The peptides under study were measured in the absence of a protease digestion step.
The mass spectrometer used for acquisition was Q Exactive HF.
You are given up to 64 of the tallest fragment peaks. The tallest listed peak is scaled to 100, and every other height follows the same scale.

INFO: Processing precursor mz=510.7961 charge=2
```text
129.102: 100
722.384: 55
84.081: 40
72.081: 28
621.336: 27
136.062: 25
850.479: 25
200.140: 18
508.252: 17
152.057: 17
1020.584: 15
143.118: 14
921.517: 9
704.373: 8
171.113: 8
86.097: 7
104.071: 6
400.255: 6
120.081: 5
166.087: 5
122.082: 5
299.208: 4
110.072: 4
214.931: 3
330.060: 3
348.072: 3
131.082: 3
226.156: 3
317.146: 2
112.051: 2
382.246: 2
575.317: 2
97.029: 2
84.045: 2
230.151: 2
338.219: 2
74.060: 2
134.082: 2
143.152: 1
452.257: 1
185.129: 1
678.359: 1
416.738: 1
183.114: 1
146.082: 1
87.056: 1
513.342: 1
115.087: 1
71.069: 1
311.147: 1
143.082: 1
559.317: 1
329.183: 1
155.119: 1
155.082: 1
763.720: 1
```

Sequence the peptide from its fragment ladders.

The precursor ion at m/z 510.7961 carries charge 2+, so its neutral mass is 1019.578 Da.

The y ladder begins at 19.018 (water plus a proton) and is read from the C-terminus:
y1 166.087: +147.069 = F
y(n) 508.252: +342.165 = a gap consistent with R + W
y(n) 621.336: +113.084 = L/I
y(n) 722.384: +101.048 = T
y(n) 850.479: +128.095 = K
y(n) 921.517: +71.038 = A
Final y -> MH+: 99.07 = V

From the N-terminus, the b series, with one proton (1.007) as its origin:
b2 171.113: +170.106 = a gap consistent with A + V, or G + L/I
b3 299.208: +128.095 = K
b4 400.255: +101.047 = T
b5 513.342: +113.087 = L/I

Together the steps give VAKTL[342.165 Da]F, with each open stretch written as its mass. L is written for L/I.

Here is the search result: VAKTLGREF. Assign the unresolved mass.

- GRE: calculated 342.165, observed 342.165
The whole peptide comes to 1019.576 Da, against 1019.578 measured.

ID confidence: secure, 99%
Fragment matches:
* 166.087 = y1
* 508.252 = y4
* 621.336 = y5
* 722.384 = y6
* 850.479 = y7
* 921.517 = y8
* 171.113 = b2
* 299.208 = b3
* 400.255 = b4
* 513.342 = b5
* 704.373 = y6-H2O
* 416.738 = y7-H2O++
* 452.257 = y8-H2O++
* 382.246 = b4-H2O
* 143.118 = a2
* 1020.584 = p
* 200.140 = int(AK)
* 230.151 = int(KT)
* 72.081 = imm. V
* 74.060 = imm. T
* 84.045 = imm. E-H2O
* 84.081 = imm. K-NH3
* 86.097 = imm. L/I
* 120.081 = imm. F